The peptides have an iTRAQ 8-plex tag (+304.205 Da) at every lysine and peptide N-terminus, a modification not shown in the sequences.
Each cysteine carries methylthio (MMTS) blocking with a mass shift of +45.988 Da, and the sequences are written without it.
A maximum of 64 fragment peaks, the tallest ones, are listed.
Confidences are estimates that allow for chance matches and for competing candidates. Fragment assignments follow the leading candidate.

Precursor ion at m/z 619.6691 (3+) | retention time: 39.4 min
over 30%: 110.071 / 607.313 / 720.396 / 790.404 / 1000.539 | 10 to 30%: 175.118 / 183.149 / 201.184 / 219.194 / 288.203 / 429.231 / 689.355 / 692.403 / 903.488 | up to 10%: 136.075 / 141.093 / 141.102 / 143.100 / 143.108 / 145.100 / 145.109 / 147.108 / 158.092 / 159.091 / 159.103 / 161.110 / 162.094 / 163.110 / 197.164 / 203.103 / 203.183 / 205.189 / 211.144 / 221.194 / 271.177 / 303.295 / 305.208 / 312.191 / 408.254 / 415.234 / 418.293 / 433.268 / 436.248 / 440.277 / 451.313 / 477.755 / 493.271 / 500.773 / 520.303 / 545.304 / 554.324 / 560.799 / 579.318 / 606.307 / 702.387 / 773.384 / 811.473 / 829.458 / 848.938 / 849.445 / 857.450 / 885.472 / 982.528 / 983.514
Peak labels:
- 175.118: y1 +R
- 288.203: y2 +I
- 545.304: y5 +AGE
- 689.355: y7 +GS
- 790.404: y8 +T
- 903.488: y9 +L
- 1000.539: y10 +P
- 500.773: y10^2
- 436.248: b1 +M
- 493.271: b2 +G
- 607.313: b3 +N
- 720.396: b4 +I
- 857.450: b5 +H
- 429.231: b5^2
- 477.755: b6^2 +P
- 158.092: y1-NH3
- 271.177: y2-NH3
- 773.384: y8-NH3
- 885.472: y9-H2O
- 982.528: y10-H2O
- 983.514: y10-NH3
- 560.799: y11-NH3^2
- 702.387: b4-H2O
- 408.254: a1
- 579.318: a3
- 692.403: a4
- 829.458: a5
- 183.149: internal-PL-CO
- 211.144: internal-PL
- 312.191: internal-PLT
- 110.071: Imm-H
Proposed sequence: MGNIHPLTGSAGEIR
Confidence: confident
Formula: C72[13C]7H133N24[15N]O24S | Monoisotopic mass: 1855.9881 Da | Intensity explained: 76% | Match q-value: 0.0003 | Order not fixed by the main ion series: G9-S10, A11-E13

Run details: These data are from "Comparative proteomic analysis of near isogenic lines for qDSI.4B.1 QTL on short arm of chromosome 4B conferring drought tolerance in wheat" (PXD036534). The sample material stems from Triticum aestivum. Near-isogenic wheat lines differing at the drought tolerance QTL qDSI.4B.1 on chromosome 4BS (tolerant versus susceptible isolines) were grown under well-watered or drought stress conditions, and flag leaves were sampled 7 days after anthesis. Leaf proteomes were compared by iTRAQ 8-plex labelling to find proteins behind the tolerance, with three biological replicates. Conditions of this sample: strain: near-isogenic line pair qDSI.4B.1-8; material: flag leaf; time: 7 days after anthesis; fraction: 8. Proteins were digested with trypsin. Source instrument: Q Exactive HF.